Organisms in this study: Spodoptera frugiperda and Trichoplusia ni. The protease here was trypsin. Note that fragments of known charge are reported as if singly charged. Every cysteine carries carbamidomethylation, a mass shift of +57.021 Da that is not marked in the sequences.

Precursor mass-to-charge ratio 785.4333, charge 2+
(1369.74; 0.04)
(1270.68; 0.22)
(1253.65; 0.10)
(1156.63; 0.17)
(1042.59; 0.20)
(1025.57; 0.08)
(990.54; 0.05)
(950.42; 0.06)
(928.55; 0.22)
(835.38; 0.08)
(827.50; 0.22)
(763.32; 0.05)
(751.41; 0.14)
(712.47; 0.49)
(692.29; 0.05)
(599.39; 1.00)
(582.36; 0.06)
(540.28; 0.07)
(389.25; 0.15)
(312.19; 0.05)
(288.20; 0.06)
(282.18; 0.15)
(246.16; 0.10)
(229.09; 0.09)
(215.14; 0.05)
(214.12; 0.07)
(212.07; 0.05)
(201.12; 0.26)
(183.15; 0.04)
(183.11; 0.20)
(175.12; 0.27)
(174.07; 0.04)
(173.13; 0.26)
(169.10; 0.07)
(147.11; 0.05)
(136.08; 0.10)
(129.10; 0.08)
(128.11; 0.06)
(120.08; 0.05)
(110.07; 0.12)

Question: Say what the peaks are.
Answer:
y1 +R: 175.12
y2 +I: 288.20
y3 +T: 389.25
y5 +PI: 599.39
y6 +I: 712.47
y7 +D: 827.50
y8 +T: 928.55
y9 +N: 1042.59
y10 +N: 1156.63
y11 +N: 1270.68
y12 +V: 1369.74
b2 +VT: 201.12
y5-NH3: 582.36
y9-NH3: 1025.57
y11-NH3: 1253.65
b2-H2O: 183.11
b3-H2O: 282.18
a2: 173.13
internal-VN: 214.12
internal-IT: 215.14
internal-NN: 229.09
internal-PIT: 312.19

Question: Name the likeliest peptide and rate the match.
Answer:
* VTVNNNTDIPITIR (prob. 0.99)

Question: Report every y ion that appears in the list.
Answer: y1, y2, y3, y5, y6, y7, y8, y9, y10, y11 and y12.

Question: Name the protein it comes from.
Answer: SFRICE_003338 (SFRICE_003338, A0A2H1VGC8, Spodoptera frugiperda), residues 188 to 201; the same sequence is also encoded elsewhere (other genes: 1).

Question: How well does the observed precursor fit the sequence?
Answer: Calculated m/z 785.4334 implies an error of -0.1 ppm.